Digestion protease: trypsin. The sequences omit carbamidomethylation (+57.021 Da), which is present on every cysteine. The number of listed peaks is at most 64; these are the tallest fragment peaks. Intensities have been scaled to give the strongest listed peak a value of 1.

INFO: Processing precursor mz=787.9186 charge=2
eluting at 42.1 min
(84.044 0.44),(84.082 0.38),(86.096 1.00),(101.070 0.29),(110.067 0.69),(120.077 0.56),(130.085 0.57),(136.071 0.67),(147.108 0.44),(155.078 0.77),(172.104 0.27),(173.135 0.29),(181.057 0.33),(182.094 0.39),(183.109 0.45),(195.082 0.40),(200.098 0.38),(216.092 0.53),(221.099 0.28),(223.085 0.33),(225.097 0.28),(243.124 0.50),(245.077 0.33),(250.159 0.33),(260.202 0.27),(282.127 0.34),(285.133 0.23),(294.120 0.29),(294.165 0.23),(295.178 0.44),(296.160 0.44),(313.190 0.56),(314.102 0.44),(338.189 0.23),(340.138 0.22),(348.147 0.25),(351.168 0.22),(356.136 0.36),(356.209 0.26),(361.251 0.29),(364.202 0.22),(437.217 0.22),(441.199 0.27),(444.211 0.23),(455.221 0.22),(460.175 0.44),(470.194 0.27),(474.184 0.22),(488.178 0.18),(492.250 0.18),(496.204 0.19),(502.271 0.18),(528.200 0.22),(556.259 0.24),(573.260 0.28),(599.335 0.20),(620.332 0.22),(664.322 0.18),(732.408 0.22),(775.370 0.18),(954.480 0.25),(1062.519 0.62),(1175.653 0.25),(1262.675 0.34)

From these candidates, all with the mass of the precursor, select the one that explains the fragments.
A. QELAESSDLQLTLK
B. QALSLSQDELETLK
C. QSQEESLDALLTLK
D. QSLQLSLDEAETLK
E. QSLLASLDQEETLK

B: QALSLSQDELETLK. Ion types: b and y; matched: 3 for A, 9 for B, 4 for C, 4 for D and 5 for E.

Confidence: 0.99
Matched peaks: 147.108 (y1+), 260.202 (y2+), 361.251 (y3+), 732.408 (y6+), 1062.519 (y9+), 1175.653 (y10+), 1262.675 (y11+), 200.098 (b2+), 313.190 (b3+), 130.085 (y1-NH3+), 182.094 (b2-H2O+), 295.178 (b3-H2O+), 296.160 (b3-NH3+), 954.480 (b9-H2O+), 101.070 (a1+), 172.104 (a2+), 444.211 (internal LSQD), 460.175 (internal SQDE), 84.044 (immonium E-H2O), 84.082 (immonium K-NH3), 86.096 (immonium L/I)